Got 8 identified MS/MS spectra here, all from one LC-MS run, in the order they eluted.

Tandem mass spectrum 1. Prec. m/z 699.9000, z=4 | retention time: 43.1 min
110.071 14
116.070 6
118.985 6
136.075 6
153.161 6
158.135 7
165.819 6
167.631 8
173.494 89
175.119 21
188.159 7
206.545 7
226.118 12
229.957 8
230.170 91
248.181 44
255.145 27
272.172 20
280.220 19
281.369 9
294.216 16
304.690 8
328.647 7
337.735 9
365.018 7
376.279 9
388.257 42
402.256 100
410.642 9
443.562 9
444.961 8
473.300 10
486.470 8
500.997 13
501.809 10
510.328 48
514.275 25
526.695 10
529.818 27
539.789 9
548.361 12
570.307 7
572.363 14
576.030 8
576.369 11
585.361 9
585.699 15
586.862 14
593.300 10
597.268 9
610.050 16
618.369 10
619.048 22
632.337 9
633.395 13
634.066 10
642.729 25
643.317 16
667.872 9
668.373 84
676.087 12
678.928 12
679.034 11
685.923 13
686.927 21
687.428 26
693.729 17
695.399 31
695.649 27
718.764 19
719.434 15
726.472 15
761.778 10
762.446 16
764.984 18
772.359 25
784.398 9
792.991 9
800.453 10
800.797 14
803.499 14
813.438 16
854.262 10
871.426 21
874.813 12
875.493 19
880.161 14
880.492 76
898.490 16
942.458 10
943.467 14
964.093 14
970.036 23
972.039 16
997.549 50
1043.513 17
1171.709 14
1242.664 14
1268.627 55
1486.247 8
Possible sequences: {"[+229.1629]-K[+229.1629]SEPTGIK[+229.1629]PQTAVEENQPR": "99%"}
Matched peaks: 175.119: y1, 230.170: cleaved tag, 255.145: y2-17, 272.172: y2, 294.216: b1^2+, 337.735: b2^2+, 402.256: b3^2+, 510.328: b8^3+, 514.275: y4, 529.818: b6^2+, 585.361: b10^3+, 585.699: b10^3+ iso1, 619.048: b11^3+, 642.729: b12^3+, 643.317: y5, 695.399: parent-18^4+, 695.649: parent-17^4+, 718.764: b14^3+, 726.472: int PTGIK[+229.1629], 761.778: b15^3+, 764.984: b8^2+, 772.359: y6, 803.499: b3, 813.438: y12^2+, 871.426: y7, 898.490: y14^2+, 942.458: y8, 997.549: y16^2+, 1043.513: y9, 1171.709: b7, 1268.627: y11

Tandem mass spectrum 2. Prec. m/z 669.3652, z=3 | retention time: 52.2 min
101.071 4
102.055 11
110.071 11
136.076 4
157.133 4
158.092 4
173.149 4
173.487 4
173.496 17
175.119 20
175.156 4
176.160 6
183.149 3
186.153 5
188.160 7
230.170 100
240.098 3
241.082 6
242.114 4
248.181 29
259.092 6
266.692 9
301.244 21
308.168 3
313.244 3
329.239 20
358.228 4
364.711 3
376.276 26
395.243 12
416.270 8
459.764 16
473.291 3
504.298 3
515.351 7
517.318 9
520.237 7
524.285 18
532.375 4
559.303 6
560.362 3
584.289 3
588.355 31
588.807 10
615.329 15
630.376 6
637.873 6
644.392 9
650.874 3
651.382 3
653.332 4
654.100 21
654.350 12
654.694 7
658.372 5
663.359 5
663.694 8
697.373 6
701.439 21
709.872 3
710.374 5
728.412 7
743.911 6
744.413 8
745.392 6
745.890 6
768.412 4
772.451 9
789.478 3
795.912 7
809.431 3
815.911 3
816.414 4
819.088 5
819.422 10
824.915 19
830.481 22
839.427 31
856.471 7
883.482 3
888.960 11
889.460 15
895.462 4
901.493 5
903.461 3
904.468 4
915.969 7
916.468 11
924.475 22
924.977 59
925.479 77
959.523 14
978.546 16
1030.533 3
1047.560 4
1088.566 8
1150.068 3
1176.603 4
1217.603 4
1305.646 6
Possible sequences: {"[+229.1629]-VSTALEEEEQERK[+229.1629]": "99%"}
Matched peaks: 101.071: imm Q, 102.055: imm E, 230.170: cleaved tag, 266.692: y2^2+, 301.244: a1, 329.239: b1, 376.276: y1, 395.243: y4^2+, 416.270: b2, 459.764: y5^2+, 515.351: y2-17, 517.318: b3, 524.285: y6^2+, 532.375: y2, 560.362: a4, 588.355: b4, 588.807: y7^2+, 644.392: y3-17, 653.332: y8^2+, 663.359: parent-18^3+, 663.694: parent-17^3+, 701.439: b5, 709.872: y9^2+, 710.374: y9^2+ iso1, 745.392: y10^2+, 745.890: y10^2+ iso1, 772.451: y4-17, 789.478: y4, 795.912: y11^2+, 815.911: b12^2+, 816.414: b12^2+ iso1, 830.481: b6, 839.427: y12^2+, 901.493: y5-17, 959.523: b7, 1030.533: y6-17, 1047.560: y6, 1088.566: b8, 1176.603: y7, 1217.603: b9, 1305.646: y8

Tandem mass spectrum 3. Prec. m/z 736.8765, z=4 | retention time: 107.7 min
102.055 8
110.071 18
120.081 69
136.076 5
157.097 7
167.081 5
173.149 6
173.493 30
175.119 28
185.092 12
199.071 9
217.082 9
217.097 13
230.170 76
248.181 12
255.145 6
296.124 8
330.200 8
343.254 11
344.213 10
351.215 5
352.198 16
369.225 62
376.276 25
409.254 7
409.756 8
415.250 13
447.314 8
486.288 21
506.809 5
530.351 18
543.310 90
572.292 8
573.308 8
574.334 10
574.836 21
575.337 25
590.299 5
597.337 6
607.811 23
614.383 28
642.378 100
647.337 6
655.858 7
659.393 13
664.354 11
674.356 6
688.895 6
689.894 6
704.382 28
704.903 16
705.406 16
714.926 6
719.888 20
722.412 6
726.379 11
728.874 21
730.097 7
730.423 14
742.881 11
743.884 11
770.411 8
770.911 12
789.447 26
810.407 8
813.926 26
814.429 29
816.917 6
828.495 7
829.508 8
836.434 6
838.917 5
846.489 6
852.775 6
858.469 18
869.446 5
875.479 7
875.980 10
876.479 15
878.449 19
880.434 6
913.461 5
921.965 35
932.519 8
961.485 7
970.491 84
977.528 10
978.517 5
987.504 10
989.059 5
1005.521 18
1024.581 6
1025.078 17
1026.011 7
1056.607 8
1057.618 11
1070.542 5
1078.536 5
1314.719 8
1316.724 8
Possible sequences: {"[+229.1629]-NAAGVFSEPSESTGAITVRDEVEPPR": "99%"}
Matched peaks: 102.055: imm E, 120.081: imm F, 157.097: int GV, 167.081: int PS-18, 175.119: y1, 185.092: int PS, 199.071: int SE-18, 217.082: int SE, 230.170: cleaved tag, 255.145: y2-17, 344.213: b1, 351.215: y3-18, 352.198: y3-17, 369.225: y3, 415.250: b2, 486.288: b3, 543.310: b4, 597.337: y5, 614.383: a5, 642.378: b5, 655.858: y11^2+, 719.888: y13^2+, 726.379: y6, 770.411: y14^2+, 770.911: y14^2+ iso1, 789.447: b6, 813.926: y15^2+, 814.429: y15^2+ iso1, 858.469: b7-18, 869.446: y16-18^2+, 876.479: b7, 878.449: y16^2+, 921.965: y17^2+, 961.485: y18-18^2+, 970.491: y18^2+, 977.528: a8, 987.504: b8-18, 1005.521: b8, 1026.011: y19-18^2+, 1078.536: y20^2+

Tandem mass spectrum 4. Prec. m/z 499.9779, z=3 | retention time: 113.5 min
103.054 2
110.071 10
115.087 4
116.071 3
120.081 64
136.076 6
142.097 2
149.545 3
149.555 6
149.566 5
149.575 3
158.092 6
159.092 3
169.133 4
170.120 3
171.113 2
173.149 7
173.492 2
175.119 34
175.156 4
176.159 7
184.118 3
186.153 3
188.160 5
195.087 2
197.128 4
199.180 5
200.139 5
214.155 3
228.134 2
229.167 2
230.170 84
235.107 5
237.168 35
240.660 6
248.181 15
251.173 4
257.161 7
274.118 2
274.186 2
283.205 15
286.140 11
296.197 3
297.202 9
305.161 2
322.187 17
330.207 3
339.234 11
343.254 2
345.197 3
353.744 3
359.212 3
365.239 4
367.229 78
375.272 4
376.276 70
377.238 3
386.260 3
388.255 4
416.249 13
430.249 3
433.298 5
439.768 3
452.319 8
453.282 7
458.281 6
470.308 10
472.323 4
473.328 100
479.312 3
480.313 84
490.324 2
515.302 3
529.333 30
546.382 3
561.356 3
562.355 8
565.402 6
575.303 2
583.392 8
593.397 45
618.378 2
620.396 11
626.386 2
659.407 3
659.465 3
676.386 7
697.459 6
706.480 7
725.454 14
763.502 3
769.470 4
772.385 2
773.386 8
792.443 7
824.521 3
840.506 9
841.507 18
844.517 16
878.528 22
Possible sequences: {"[+229.1629]-HLLLGDFPK[+229.1629]": "99%"}
Matched peaks: 110.071: imm H, 120.081: imm F, 171.113: int LG, 184.118: b1^2+, 230.170: cleaved tag, 237.168: y2^2+, 240.660: b2^2+, 286.140: int LGD, 297.202: b3^2+, 339.234: a1, 353.744: b4^2+, 359.212: y4-18^2+, 367.229: b1, 376.276: y1, 439.768: b6^2+, 452.319: a2, 473.328: y2, 480.313: b2, 565.402: a3, 593.397: b3, 620.396: y3, 706.480: b4, 763.502: b5, 792.443: y5, 878.528: b6

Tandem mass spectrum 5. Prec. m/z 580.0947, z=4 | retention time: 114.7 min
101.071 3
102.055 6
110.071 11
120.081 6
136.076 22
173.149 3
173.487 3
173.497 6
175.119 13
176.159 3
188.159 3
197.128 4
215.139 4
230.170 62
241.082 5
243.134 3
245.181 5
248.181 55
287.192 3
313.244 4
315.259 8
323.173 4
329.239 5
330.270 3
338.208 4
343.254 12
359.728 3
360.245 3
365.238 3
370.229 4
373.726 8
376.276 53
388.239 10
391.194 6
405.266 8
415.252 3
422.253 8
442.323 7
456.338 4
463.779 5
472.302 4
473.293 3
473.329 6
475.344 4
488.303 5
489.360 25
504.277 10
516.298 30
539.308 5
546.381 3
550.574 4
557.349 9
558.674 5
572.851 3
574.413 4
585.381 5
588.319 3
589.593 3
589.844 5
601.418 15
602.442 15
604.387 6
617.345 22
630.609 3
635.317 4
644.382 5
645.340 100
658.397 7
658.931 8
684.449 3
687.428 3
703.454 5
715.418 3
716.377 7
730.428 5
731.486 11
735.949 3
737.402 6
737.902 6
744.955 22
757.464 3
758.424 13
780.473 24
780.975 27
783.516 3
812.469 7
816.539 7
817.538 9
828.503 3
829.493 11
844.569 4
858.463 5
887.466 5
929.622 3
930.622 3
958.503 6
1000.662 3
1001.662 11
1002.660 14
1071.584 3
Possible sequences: {"[+229.1629]-GTQEIAGDDK[+229.1629]IELIK[+229.1629]": "99%"}
Matched peaks: 101.071: imm Q, 102.055: imm E, 230.170: cleaved tag, 245.181: y2^2+, 287.192: b1, 360.245: a2, 370.229: b2-18, 376.276: y1, 388.239: b2, 488.303: a3, 489.360: y2, 516.298: b3, 588.319: int DDK[+229.1629], 601.418: y6^2+, 602.442: y3, 617.345: a4, 645.340: b4, 658.931: y7^2+, 715.418: int DK[+229.1629]IE, 730.428: a5, 731.486: y4, 735.949: y9-18^2+, 737.402: b10^2+, 737.902: b10^2+ iso1, 744.955: y9^2+, 758.424: b5, 780.473: y10^2+, 780.975: y10^2+ iso1, 828.503: y11-17^2+, 844.569: y5, 858.463: b12^2+

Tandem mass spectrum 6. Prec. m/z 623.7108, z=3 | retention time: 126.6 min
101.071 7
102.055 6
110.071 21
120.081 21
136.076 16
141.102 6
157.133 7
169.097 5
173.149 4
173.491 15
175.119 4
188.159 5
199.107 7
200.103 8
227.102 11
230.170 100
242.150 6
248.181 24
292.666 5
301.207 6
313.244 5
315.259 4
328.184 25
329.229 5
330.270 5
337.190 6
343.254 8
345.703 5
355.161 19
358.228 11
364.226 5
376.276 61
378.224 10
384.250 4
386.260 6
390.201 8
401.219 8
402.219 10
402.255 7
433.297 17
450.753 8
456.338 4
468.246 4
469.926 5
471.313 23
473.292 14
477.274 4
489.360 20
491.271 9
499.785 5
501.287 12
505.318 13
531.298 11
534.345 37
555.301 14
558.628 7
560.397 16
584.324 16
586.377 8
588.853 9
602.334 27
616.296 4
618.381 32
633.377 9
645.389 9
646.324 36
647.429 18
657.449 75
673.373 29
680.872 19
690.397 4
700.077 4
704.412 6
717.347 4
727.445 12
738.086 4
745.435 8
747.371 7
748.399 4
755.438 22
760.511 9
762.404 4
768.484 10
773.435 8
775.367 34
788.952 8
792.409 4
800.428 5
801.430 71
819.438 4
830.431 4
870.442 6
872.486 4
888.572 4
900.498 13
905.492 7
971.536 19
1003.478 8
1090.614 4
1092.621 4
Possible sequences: {"[+229.1629]-GDVTAQVALQPALK[+229.1629]": "99%"}
Matched peaks: 101.071: imm Q, 230.170: cleaved tag, 329.229: y4^2+, 376.276: y1, 402.219: b2, 473.292: a3, 489.360: y2, 501.287: b3, 560.397: y3, 584.324: b4-18, 602.334: b4, 657.449: y4, 673.373: b5, 768.484: y5-17, 773.435: a6, 801.430: b6, 900.498: b7, 971.536: b8
Another precursor seems to contribute: [+229.1629]-QLFHPEQLITGK[+229.1629] [z=3] - 433.297: y2, 471.313: b2, 534.345: y3, 618.381: b3, 647.429: y4, 755.438: b4, 760.511: y5, 888.572: y6

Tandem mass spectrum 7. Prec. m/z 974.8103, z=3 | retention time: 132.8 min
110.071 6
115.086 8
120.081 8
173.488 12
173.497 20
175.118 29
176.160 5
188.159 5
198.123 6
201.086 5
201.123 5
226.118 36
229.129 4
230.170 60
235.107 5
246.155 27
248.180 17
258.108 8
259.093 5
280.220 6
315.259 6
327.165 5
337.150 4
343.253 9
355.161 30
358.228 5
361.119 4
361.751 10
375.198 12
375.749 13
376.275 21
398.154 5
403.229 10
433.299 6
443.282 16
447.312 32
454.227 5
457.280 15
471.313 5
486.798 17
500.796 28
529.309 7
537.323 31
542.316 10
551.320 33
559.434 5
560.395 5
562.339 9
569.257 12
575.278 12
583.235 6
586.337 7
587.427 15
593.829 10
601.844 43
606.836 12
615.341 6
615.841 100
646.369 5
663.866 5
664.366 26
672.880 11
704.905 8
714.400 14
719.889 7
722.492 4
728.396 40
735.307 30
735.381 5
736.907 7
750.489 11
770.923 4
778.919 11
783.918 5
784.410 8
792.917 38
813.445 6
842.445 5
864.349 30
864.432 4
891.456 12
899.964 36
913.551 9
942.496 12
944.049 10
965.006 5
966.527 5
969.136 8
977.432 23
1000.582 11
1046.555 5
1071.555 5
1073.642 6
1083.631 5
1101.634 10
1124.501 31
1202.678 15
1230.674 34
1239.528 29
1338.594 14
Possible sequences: {"[+229.1629]-K[+229.1629]YYSTEPQEVDFLEC[+57.0215]AEEAR": "99%"}
Matched peaks: 120.081: imm F, 175.118: y1, 198.123: int PQ-28, 201.086: int AE, 226.118: int PQ, 229.129: y2-17, 230.170: cleaved tag, 246.155: y2, 258.108: int QE, 259.093: int EE, 337.150: int EPQ-18, 355.161: int EPQ, 361.119: int EC[+57.0215]A, 375.198: y3, 375.749: b2^2+, 454.227: int PQEV, 457.280: b3^2+, 500.796: b4^2+, 542.316: b5-18^2+, 551.320: b5^2+, 559.434: a1, 569.257: int PQEVD, 575.278: y5, 587.427: b1, 606.836: b6-18^2+, 615.841: b6^2+, 664.366: b7^2+, 719.889: b8-17^2+, 722.492: a2, 728.396: b8^2+, 735.307: y6, 750.489: b2, 783.918: b9-18^2+, 784.410: b9-17^2+, 792.917: b9^2+, 842.445: b10^2+, 864.349: y7, 891.456: b11-17^2+, 899.964: b11^2+, 913.551: b3, 969.136: parent-17^3+, 977.432: y8, 1000.582: b4, 1073.642: a5, 1083.631: b5-18, 1101.634: b5, 1124.501: y9, 1202.678: a6, 1230.674: b6, 1239.528: y10, 1338.594: y11

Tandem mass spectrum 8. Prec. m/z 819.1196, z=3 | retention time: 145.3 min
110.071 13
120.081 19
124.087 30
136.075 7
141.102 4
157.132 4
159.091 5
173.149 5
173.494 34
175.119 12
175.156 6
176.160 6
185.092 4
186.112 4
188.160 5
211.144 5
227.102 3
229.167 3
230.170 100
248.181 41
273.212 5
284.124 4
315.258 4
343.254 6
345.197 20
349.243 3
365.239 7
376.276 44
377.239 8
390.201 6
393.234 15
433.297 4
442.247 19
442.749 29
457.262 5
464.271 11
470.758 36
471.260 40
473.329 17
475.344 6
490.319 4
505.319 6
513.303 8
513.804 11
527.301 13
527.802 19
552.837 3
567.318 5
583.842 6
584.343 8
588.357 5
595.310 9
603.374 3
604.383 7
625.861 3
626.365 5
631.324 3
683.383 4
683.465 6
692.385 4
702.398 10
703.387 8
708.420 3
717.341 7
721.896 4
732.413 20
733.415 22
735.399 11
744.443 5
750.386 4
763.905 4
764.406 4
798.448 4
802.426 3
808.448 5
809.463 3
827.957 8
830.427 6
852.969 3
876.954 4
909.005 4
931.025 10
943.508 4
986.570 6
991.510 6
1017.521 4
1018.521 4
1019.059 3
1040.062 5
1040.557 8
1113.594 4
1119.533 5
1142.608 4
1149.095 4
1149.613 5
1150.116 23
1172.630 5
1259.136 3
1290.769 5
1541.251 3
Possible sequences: {"[+229.1629]-FSMPSFK[+229.1629]GEGPEVEVK[+229.1629]": "99%"}
Matched peaks: 120.081: imm F, 230.170: cleaved tag, 349.243: a1, 376.276: y1, 377.239: b1, 464.271: b2, 475.344: y2, 567.318: a3, 595.310: b3, 604.383: y3, 735.399: b9^2+, 763.905: b10^2+, 764.406: b10^2+ iso1, 876.954: b12^2+, 931.025: y13^2+, 986.570: y7, 1040.062: y15^2+, 1040.557: y15^2+ iso1, 1172.630: y9

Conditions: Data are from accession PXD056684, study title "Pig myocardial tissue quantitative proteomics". Sample origin: Sus scrofa domesticus. Myocardial proteins were digested with trypsin on 30K filters and labelled with TMT10plex. Peptides were separated on a 50 cm C18 nano-column with a 300 min gradient and analysed on an Orbitrap Fusion by DDA with HCD fragmentation. Recorded for this sample: strain: Large White; material: myocardial tissue. Digestion: trypsin. How were the spectra acquired? On Orbitrap Fusion, using HCD.